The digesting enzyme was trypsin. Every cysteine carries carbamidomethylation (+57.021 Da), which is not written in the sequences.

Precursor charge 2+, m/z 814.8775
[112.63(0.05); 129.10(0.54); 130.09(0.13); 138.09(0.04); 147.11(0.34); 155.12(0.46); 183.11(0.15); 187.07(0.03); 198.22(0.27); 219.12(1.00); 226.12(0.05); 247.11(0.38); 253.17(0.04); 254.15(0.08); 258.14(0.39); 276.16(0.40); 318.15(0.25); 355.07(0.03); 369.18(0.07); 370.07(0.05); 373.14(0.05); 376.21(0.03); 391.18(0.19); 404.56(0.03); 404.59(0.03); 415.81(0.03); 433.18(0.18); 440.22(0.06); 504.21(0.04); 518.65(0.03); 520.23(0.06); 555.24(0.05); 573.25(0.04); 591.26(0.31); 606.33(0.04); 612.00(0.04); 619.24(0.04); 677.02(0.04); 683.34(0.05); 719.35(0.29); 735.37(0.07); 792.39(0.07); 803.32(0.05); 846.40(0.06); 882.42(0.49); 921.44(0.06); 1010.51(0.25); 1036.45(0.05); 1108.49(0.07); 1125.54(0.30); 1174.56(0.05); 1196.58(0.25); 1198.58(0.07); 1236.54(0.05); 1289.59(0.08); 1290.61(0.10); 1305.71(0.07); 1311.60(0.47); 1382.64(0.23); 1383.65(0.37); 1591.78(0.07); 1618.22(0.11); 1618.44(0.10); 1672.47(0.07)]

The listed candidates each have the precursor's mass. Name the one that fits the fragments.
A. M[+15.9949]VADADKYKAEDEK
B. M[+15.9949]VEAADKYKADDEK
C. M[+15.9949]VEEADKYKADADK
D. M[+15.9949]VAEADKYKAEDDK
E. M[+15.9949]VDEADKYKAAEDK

Answer: A
Count the b and y ions that match: 17 for A, 5 for B, 3 for C, 5 for D and 4 for E.

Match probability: 0.99
Fragment annotation:
- 129.10: y1-H2O
- 130.09: y1-NH3
- 147.11: y1
- 183.11: b2-CH4SO
- 187.07: internal AD
- 219.12: a2
- 247.11: b2
- 254.15: b3-CH4SO
- 258.14: y2-H2O
- 276.16: y2
- 318.15: b3
- 369.18: b4-CH4SO
- 373.14: internal ADAD
- 391.18: y3
- 433.18: b4
- 440.22: b5-CH4SO
- 504.21: b5
- 520.23: y4
- 555.24: b6-CH4SO
- 573.25: y5-H2O
- 591.26: y5
- 619.24: b6
- 683.34: b7-CH4SO
- 719.35: y6
- 846.40: b8-CH4SO
- 882.42: y7
- 1010.51: y8
- 1125.54: y9
- 1196.58: y10
- 1289.59: b12-CH4SO
- 1311.60: y11
- 1382.64: y12
- 1383.65: y12 13C